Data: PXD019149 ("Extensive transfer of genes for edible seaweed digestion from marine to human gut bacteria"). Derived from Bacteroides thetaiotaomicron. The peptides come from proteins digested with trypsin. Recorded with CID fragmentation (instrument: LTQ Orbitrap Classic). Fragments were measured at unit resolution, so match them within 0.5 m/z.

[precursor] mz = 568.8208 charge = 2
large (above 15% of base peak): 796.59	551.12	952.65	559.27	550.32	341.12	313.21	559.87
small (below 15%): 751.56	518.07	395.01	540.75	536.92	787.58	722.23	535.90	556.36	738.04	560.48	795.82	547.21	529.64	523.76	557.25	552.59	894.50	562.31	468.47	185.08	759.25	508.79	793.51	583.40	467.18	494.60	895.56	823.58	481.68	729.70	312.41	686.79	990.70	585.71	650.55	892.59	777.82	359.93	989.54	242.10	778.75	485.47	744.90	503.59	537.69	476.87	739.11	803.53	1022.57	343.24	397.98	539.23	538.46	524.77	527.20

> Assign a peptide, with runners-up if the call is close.
ALGVPFEYLK
Confidence in the match: 95%

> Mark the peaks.
313.21 [a4], 341.12 [b4], 552.59 [y4], 559.87 [p-18^2], 796.59 [y6], 952.65 [y8], 990.70 [b9]

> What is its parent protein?
Helix-turn-helix transcriptional regulator (KHY35_10930, A0A0P0EZM2), residues 62 to 71; the same sequence is also encoded elsewhere (other genes: 1).